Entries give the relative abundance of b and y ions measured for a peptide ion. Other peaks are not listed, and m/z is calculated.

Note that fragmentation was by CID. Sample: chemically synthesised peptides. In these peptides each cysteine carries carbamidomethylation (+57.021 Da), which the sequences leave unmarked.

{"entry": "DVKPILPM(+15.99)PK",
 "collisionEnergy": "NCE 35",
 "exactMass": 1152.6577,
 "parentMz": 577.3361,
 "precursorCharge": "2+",
 "mz_values": [811.475, 470.288, 519.823, 488.254, 406.241, 666.419, 601.338, 343.198, 714.422, 910.507, 939.570, 215.103, 244.166, 553.334, 440.250, 504.283, 763.471, 391.201, 1007.559, 455.757, 277.171, 357.715, 382.239, 301.173],
 "intensity_values": [100, 41, 26, 9, 8, 3, 3, 2, 2, 2, 2, 1, 1, 1, 1, 1, 1, 1, 1, 1, 1, 1, 1, 1],
 "label": ["y7+", "y8++", "y9++", "y4+", "y7++", "b6+", "y5+", "b3+", "y6+", "b8+", "y8+", "b2+", "y2+", "b5+", "b4+", "b9++", "b7+", "y3+", "b9+", "b8++", "b5++", "y6++", "b7++", "y5++"]}

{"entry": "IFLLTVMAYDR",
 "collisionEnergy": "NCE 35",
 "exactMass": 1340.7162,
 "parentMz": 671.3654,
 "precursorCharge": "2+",
 "mz_values": [655.287, 855.403, 524.246, 1081.571, 453.209, 754.355, 374.244, 968.487, 487.328, 687.444, 261.160, 889.522, 818.484, 541.289, 588.376, 614.823, 1052.585, 290.146, 1167.612, 377.681, 1228.639, 328.147, 484.747, 428.205],
 "intensity_values": [100, 68, 55, 46, 43, 42, 30, 29, 21, 20, 19, 17, 17, 17, 16, 12, 7, 6, 5, 3, 2, 2, 1, 1],
 "label": ["y5+", "y7+", "y4+", "y9+", "y3+", "y6+", "b3+", "y8+", "b4+", "b6+", "b2+", "b8+", "b7+", "y9++", "b5+", "y10++", "b9+", "y2+", "b10+", "y6++", "y10+", "y5++", "y8++", "y7++"]}

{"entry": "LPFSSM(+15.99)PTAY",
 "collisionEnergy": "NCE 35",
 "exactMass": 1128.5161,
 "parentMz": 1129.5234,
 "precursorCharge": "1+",
 "mz_values": [948.450, 679.312, 451.219, 1016.439, 877.412, 598.254, 919.387, 772.318, 445.245, 532.277, 685.286, 358.213, 776.365, 354.166],
 "intensity_values": [100, 97, 31, 21, 19, 14, 11, 8, 7, 5, 4, 3, 3, 1],
 "label": ["b9+", "b6+", "y4+", "y9+", "b8+", "y5+", "y8+", "y7+", "b4+", "b5+", "y6+", "b3+", "b7+", "y3+"]}

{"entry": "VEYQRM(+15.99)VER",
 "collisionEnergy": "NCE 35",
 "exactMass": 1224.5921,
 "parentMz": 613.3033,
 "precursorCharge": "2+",
 "mz_values": [499.248, 1051.488, 563.769, 175.119, 526.247, 550.265, 823.377, 520.240, 676.341, 229.118, 922.445, 403.230, 304.162, 834.425, 706.366, 412.192, 392.182, 997.488],
 "intensity_values": [100, 84, 21, 20, 14, 14, 13, 11, 10, 10, 9, 7, 5, 5, 4, 3, 3, 1],
 "label": ["y7++", "b8+", "y8++", "y1+", "b8++", "y4+", "b6+", "b4+", "b5+", "b2+", "b7+", "y3+", "y2+", "y6+", "y5+", "b6++", "b3+", "y7+"]}

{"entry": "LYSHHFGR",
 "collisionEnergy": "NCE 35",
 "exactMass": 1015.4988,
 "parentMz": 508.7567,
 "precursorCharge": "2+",
 "mz_values": [370.683, 740.359, 516.268, 452.215, 379.209, 327.167, 364.187, 653.327, 501.246, 232.140, 638.305, 175.119, 277.155, 785.373, 842.394, 903.422, 251.126, 393.190],
 "intensity_values": [100, 72, 70, 69, 43, 39, 30, 28, 17, 15, 15, 14, 11, 9, 8, 4, 4, 3],
 "label": ["y6++", "y6+", "y4+", "y7++", "y3+", "y5++", "b3+", "y5+", "b4+", "y2+", "b5+", "y1+", "b2+", "b6+", "b7+", "y7+", "b4++", "b6++"]}

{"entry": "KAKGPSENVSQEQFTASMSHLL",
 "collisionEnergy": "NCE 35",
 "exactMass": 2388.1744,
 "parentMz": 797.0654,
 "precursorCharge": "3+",
 "mz_values": [765.881, 1073.005, 692.347, 758.387, 1006.503, 859.434, 789.385, 851.923, 687.349, 1004.476, 628.318, 816.405, 895.439, 911.495, 1131.047, 698.383, 1134.561, 600.317, 739.851, 960.960, 563.796, 1263.604, 696.335, 469.277, 1031.481, 1095.528, 998.527, 382.245, 1129.547, 1126.585, 456.251, 328.234, 1255.628, 812.426, 1478.694, 569.341, 954.444, 632.306, 846.406, 385.256, 482.309, 1391.662, 430.221, 245.186, 1002.970, 1383.686, 285.174, 344.178, 349.695, 1577.763, 235.142, 1820.848, 300.662, 1907.880],
 "intensity_values": [100, 80, 80, 63, 63, 62, 60, 52, 49, 45, 36, 32, 29, 26, 24, 22, 21, 20, 20, 20, 20, 19, 17, 16, 16, 13, 12, 12, 10, 9, 9, 9, 8, 8, 8, 7, 7, 6, 5, 5, 4, 4, 4, 3, 3, 2, 2, 1, 1, 1, 1, 1, 1, 1],
 "label": ["b14++", "b20++", "b13++", "y7+", "y9+", "y8+", "y14++", "b16++", "y6+", "b19++", "b12++", "b15++", "b17++", "b9+", "y21++", "b7+", "y10+", "y5+", "y13++", "b18++", "b11++", "y11+", "y12++", "y4+", "y19++", "y20++", "b10+", "y3+", "b21++", "b11+", "b9++", "b3+", "b12+", "b8+", "y13+", "b6+", "y17++", "y11++", "y15++", "b4+", "b5+", "y12+", "y8++", "y2+", "y18++", "b13+", "b6++", "y6++", "b7++", "y14+", "y4++", "y16+", "y5++", "y17+"]}

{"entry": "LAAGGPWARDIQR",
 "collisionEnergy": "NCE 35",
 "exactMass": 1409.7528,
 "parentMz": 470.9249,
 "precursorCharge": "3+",
 "mz_values": [613.823, 649.342, 578.305, 185.128, 549.794, 521.283, 256.166, 416.262, 313.187, 370.208, 175.119, 554.799, 531.289, 344.198, 303.178, 618.828, 498.257, 653.341, 266.148, 208.634, 724.378, 687.390, 152.092],
 "intensity_values": [100, 18, 15, 9, 4, 2, 1, 1, 1, 1, 1, 1, 1, 1, 1, 1, 1, 1, 1, 1, 1, 1, 1],
 "label": ["y11++", "y12++", "y10++", "b2+", "y9++", "y8++", "b3+", "y3+", "b4+", "b5+", "y1+", "b11++", "y4+", "y5++", "y2+", "b12++", "b10++", "b7+", "y4++", "y3++", "b8+", "y5+", "y2++"]}

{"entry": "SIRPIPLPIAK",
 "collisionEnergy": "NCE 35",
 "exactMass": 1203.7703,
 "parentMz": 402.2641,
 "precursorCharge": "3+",
 "mz_values": [428.287, 389.253, 332.711, 319.715, 638.424, 567.361, 284.184, 502.834, 214.647, 541.371, 777.498, 201.123, 271.189, 454.277, 331.234, 437.779, 227.642, 357.224, 218.150, 559.376, 664.414, 147.113, 424.784, 529.840, 494.321, 179.116, 751.508, 166.121, 848.560],
 "intensity_values": [100, 92, 88, 87, 51, 47, 32, 24, 23, 9, 8, 5, 4, 3, 3, 2, 2, 2, 1, 1, 1, 1, 1, 1, 1, 1, 1, 1, 1],
 "label": ["y4+", "b7++", "b6++", "y6++", "y6+", "b5+", "b5++", "y9++", "y4++", "y5+", "b7+", "b2+", "y5++", "b4+", "y3+", "b8++", "b4++", "b3+", "y2+", "y10++", "b6+", "y1+", "y8++", "b10++", "b9++", "b3++", "y7+", "y3++", "y8+"]}

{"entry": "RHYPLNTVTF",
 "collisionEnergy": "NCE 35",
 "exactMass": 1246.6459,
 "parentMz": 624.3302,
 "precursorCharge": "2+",
 "mz_values": [541.791, 981.526, 491.267, 441.733, 457.231, 267.134, 791.430, 954.493, 781.410, 294.167, 882.458, 667.367, 391.209, 1082.574, 467.250, 554.283, 366.202, 581.293, 334.187, 694.377, 546.280],
 "intensity_values": [100, 62, 35, 32, 30, 29, 21, 12, 10, 9, 9, 7, 4, 3, 2, 2, 2, 1, 1, 1, 1],
 "label": ["b9++", "b8+", "b8++", "b7++", "b3+", "y2+", "y7+", "y8+", "b6+", "b2+", "b7+", "b5+", "b6++", "b9+", "y4+", "b4+", "y3+", "y5+", "b5++", "y6+", "y9++"]}

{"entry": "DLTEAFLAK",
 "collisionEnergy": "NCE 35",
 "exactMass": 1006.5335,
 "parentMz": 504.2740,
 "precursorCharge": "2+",
 "mz_values": [779.430, 229.118, 678.382, 549.340, 390.219, 330.166, 478.302, 331.234, 861.435, 530.246, 790.398, 218.150, 459.209, 677.314, 446.761, 147.113],
 "intensity_values": [100, 27, 21, 14, 12, 11, 11, 7, 6, 5, 5, 4, 4, 3, 1, 1],
 "label": ["y7+", "b2+", "y6+", "y5+", "y7++", "b3+", "y4+", "y3+", "b8+", "b5+", "b7+", "y2+", "b4+", "b6+", "y8++", "y1+"]}

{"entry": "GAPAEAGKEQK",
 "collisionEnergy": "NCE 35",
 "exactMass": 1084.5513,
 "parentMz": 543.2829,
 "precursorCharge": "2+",
 "mz_values": [479.254, 470.230, 660.367, 811.394, 789.410, 589.330, 497.235, 275.171, 939.453, 426.198, 860.447, 957.500, 554.257, 682.352, 404.214, 430.727, 297.156],
 "intensity_values": [100, 9, 7, 7, 7, 5, 5, 4, 4, 3, 3, 3, 2, 1, 1, 1, 1],
 "label": ["y9++", "b10++", "y6+", "b9+", "y7+", "y5+", "b6+", "y2+", "b10+", "b5+", "y8+", "y9+", "b7+", "b8+", "y3+", "y8++", "b4+"]}